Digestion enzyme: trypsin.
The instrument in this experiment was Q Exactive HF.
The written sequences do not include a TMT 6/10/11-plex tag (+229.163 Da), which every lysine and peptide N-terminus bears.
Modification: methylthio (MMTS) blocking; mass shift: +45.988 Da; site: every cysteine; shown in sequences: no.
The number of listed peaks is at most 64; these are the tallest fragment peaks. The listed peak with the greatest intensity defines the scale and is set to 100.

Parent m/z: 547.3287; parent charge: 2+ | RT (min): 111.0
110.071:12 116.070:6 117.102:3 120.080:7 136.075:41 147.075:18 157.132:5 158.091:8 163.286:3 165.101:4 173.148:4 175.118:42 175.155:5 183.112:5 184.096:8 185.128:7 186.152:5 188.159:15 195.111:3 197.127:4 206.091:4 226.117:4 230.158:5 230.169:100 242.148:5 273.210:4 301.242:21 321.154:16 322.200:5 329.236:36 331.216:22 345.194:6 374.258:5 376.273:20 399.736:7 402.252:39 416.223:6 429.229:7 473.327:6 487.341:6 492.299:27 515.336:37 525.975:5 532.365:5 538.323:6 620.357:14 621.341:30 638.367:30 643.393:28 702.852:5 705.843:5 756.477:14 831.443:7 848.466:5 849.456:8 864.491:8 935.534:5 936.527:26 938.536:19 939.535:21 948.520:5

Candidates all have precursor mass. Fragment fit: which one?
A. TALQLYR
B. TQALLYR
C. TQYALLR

Answer: A

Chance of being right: 0.98
Assigned peaks: {"136.075": "immonium Y", "158.091": "y1-NH3", "175.118": "y1", "230.169": "intact tag", "321.154": "y2-NH3", "331.216": "b1", "374.258": "a2", "402.252": "b2", "487.341": "a3", "515.336": "b3", "538.323": "parent-H2O++", "643.393": "b4", "756.477": "b5"}